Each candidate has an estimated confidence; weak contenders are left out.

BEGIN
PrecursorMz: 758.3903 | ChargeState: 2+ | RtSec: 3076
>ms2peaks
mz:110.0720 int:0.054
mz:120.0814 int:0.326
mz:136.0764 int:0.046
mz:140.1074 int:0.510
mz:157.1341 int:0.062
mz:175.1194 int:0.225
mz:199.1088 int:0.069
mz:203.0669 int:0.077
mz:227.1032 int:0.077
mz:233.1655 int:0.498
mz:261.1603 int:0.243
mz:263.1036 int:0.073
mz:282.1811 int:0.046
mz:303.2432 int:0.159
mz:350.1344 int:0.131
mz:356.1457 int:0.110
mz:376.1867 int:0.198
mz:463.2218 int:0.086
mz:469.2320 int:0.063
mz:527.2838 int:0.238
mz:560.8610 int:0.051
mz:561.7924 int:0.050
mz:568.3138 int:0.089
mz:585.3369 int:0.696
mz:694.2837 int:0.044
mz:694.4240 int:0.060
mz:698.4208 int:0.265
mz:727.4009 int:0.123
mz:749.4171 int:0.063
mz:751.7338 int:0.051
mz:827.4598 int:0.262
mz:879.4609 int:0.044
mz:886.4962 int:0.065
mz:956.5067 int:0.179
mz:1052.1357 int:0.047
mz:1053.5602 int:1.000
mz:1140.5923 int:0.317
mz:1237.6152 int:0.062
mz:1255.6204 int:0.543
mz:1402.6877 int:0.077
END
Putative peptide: IFDSPEELPK[Propionyl]ER (90%)
Share of listed intensity explained: 81%
From protein: Nuclear pore complex protein Nup214 (NUP214, P35658)
Organism: Homo sapiens
Measured neutral mass: 1514.766 Da
Order not fixed by the main ion series: P9-E11
Ion assignments:
y8 1053.5602
y4 585.3369
y10 1255.6204
a2 233.1655
Imm-F 120.0814
y9 1140.5923
y5 698.4208
y6 827.4598
b2 261.1603
y8²⁺ 527.2838
y1 175.1194
b3 376.1867
y7 956.5067
FDS internal 350.1344
PEE internal 356.1457
y4-NH3 568.3138
b4 463.2218
PE internal 227.1032
y11 1402.6877
DS internal 203.0669
FD internal 263.1036
PE-CO internal 199.1088
PEEL internal 469.2320
y10-H2O 1237.6152
y9-H2O²⁺ 561.7924
PK[Propionyl] internal 282.1811

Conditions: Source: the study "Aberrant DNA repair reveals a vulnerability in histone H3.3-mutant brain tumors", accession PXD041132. The specimen is from Homo sapiens. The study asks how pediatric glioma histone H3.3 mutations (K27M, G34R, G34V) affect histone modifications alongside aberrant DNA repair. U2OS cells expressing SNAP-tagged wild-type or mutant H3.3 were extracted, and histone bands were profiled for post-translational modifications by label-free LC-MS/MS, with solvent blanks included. Conditions of this sample: strain: U2OS; material: cells (histone gel bands from total extract). The digesting enzyme was trypsin. MS2 spectra: HCD, acquired on Q Exactive HF.